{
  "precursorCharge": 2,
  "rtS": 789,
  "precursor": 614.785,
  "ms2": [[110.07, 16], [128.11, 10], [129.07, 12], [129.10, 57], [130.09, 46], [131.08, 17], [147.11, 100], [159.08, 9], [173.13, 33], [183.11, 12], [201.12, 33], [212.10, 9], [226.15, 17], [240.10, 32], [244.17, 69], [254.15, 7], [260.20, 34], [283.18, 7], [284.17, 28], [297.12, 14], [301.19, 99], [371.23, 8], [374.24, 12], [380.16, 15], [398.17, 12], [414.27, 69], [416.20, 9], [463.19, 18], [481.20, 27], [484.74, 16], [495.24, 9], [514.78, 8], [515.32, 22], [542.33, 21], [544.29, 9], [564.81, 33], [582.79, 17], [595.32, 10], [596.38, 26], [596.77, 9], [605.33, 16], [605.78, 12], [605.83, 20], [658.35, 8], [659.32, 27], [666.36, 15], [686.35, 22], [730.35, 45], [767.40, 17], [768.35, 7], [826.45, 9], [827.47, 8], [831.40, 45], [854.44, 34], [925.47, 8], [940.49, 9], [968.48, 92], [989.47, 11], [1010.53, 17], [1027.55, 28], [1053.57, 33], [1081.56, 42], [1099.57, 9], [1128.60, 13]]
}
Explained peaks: 147.11 = y(1) | 129.10 = y(1)-H2O | 130.09 = y(1)-NH3 | 730.35 = y(6) | 831.40 = y(7) | 240.10 = b(2) | 284.17 = y(2) | 481.20 = b(5)-H2O | 659.32 = y(5) | 767.40 = y(7)-CH4SO | 582.79 = precursor-CH4SO 2+ | 110.07 = H immonium | 666.36 = y(6)-CH4SO | 380.16 = b(4)-H2O | 297.12 = b(3) | 398.17 = b(4) | 605.78 = precursor-H2O 2+ | 989.47 = y(9) | 595.32 = y(5)-CH4SO | 416.20 = y(7) 2+ | 544.29 = y(4) | 212.10 = a(2) | 495.24 = y(9) 2+ | 925.47 = y(9)-CH4SO
Peptide call: (-17.03)-QQGTTADM(+15.99)IHK, 0.99
PTMs: cyclisation to pyroglutamate on the N-terminus and oxidation on M8; Chemical formula: C50H81N15O19S; Cleavages seen: 8 of 10; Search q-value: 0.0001; Neutral mass: 1227.555 Da; Order not shown by the fragments: Q1-Q2, M8-I9

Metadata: The peptides come from proteins digested with trypsin. Acquisition: HCD on Orbitrap Exploris 480.